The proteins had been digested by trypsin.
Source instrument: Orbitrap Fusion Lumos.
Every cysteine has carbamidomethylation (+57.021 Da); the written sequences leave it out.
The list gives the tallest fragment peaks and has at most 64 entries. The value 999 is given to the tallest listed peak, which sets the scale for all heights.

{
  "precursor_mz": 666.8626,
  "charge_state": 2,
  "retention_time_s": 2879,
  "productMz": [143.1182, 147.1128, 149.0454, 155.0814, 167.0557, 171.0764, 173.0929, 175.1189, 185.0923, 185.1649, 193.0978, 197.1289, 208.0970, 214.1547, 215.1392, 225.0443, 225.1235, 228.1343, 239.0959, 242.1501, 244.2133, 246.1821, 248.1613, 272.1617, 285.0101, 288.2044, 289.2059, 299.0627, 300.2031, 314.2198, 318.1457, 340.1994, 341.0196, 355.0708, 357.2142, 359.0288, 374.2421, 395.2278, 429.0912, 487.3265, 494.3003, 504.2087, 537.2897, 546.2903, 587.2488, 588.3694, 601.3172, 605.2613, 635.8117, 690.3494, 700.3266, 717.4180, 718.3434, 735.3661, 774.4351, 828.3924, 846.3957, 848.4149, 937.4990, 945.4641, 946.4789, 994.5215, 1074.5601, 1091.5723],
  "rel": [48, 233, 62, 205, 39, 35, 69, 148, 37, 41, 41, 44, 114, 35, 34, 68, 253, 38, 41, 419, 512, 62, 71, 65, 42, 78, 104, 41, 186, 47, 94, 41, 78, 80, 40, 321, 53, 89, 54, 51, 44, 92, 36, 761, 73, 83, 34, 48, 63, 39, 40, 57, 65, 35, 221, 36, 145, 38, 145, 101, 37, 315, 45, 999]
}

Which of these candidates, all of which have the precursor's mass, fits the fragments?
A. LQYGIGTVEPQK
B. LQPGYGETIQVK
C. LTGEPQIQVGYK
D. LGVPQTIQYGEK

B, i.e. LQPGYGETIQVK. Matched ions (b and y): 4 for A, 13 for B, 3 for C and 1 for D.

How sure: secure, 99%
Annotated peaks: 147.11 y1, 155.08 int(PG), 197.13 int(TI-H2O), 214.15 a2, 215.14 int(TI), 225.12 b2-NH3, 228.13 int(QV), 242.15 b2, 246.18 y2, 318.15 int(PGY), 357.21 y3-NH3, 374.24 y3, 487.33 y4, 504.21 int(PGYGE), 537.29 y10-H2O++, 546.29 y10++, 588.37 y5, 601.32 y11-H2O++, 717.42 y6, 774.44 y7, 828.39 b8-H2O, 846.40 b8, 937.50 y8, 994.52 y9, 1091.57 y10